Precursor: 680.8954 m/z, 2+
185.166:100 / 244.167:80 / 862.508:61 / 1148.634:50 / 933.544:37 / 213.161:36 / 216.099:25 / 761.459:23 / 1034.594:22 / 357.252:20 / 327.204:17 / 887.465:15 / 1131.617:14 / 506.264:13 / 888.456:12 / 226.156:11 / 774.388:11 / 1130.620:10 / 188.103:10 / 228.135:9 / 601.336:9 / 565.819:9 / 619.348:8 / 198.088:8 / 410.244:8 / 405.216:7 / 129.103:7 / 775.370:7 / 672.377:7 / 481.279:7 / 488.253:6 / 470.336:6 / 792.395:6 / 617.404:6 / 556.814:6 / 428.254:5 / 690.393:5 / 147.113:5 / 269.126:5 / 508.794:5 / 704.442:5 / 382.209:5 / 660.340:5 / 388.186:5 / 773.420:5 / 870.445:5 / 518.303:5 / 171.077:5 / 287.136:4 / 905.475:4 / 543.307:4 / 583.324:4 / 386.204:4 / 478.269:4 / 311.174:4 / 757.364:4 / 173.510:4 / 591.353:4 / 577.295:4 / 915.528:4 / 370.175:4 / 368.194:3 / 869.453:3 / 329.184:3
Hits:
1. VINTATGSFLLPK, probability 99%
Chemical formula: C63H105N15O18 | Monoisotopic mass: 1359.7762 Da | Error: +0.0 ppm | Backbone bonds with an ion: 11 of 12 | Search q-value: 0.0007 | Protein: Uncharacterized protein (MEDL_7520, A0A8S3QCA1) | Observed mass: 1359.776 Da | Residues whose order the peaks leave open: V1-I2
Fragment annotation: 129.103: y1-H2O; 147.113: y1; 185.166: a2; 188.103: int NT-CO; 198.088: int NT-H2O; 213.161: b2; 216.099: int NT; 226.156: y2-H2O; 228.135: int IN; 244.167: y2; 269.126: int NTA-H2O; 287.136: int NTA; 311.174: int INT-H2O; 327.204: b3; 329.184: int INT; 357.252: y3; 388.186: int NTAT; 405.216: int GSFL; 410.244: b4-H2O; 428.254: b4; 470.336: y4; 481.279: b5-H2O; 508.794: y10-H2O(2+); 565.819: y11-H2O(2+); 617.404: y5; 704.442: y6; 761.459: y7; 862.508: y8; 915.528: y9-H2O; 933.544: y9; 1034.594: y10; 1130.620: y11-H2O; 1131.617: y11-NH3; 1148.634: y11

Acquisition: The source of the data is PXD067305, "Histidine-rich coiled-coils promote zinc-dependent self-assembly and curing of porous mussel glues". The sample was taken from Mytilus edulis. Protease used: trypsin. The experiment used Orbitrap Fusion as its mass spectrometer.